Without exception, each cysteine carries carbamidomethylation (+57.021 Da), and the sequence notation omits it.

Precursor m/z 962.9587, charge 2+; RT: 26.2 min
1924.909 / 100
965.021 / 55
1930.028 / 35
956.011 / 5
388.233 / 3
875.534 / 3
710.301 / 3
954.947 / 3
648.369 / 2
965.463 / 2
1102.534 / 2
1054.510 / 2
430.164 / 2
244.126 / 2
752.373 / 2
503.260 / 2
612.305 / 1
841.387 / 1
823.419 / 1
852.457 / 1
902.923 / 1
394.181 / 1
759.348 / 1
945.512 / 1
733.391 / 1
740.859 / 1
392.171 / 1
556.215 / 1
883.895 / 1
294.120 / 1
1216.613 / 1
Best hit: MGQQGAHIHDVTFDNVR 0.90
PTMs: none
Formula: C81H125N27O26S
Calculated monoisotopic mass: 1923.9010 Da
Error: +1.0 ppm
Bonds covered: 6 of 16
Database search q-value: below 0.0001
Protein match: Acyl-CoA dehydrogenase, short-chain specific (CCNA_00436, A0A0H3C4N6)
Organism: Caulobacter vibrioides
Peak identities: {"y3": 388.23, "y4": 503.26, "b6-NH3": 556.22, "b7": 710.30, "y13++": 740.86, "y8": 965.46, "y9": 1102.53, "precursor": 1924.91}

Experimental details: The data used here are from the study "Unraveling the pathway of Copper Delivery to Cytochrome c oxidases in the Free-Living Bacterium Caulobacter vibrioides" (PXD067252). Biological source: Caulobacter vibrioides NA1000. Digestion: trypsin. The spectra were recorded on timsTOF Pro.